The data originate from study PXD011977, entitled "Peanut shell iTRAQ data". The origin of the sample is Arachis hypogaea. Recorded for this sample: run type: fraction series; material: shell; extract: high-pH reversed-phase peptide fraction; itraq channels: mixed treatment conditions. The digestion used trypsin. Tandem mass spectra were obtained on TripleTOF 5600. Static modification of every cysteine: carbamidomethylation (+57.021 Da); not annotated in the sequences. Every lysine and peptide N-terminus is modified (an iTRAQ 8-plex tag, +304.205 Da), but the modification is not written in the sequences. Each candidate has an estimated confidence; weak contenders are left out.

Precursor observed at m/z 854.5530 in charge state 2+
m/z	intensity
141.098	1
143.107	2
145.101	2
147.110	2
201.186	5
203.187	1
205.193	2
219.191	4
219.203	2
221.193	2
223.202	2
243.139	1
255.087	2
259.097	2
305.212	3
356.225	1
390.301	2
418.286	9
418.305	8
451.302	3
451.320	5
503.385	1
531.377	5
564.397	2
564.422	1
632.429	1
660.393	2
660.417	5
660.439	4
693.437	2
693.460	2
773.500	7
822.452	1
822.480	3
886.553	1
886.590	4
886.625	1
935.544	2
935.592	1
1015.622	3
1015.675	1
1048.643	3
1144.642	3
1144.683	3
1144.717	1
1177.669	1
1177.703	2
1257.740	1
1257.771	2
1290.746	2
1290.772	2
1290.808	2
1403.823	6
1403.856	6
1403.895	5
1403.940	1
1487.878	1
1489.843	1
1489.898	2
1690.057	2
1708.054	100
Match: LLELLEELK
Conf.: 0.99
Mods: only the fixed ones
Formula: C65[13C]14H138N16[15N]2O22
Precursor error: +15.9 ppm
Explained intensity: 63%
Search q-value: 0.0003
Precursor neutral mass: 1707.091 Da
Assignments:
451.320: y1
564.397: y2
693.437: y3
822.480: y4
1048.643: y6
1177.703: y7
1290.772: y8
418.286: b1
531.377: b2
660.417: b3
773.500: b4
886.590: b5
1015.622: b6
1144.683: b7
1257.771: b8
390.301: a1
503.385: a2
632.429: a3
1708.054: prec
305.212: whole tag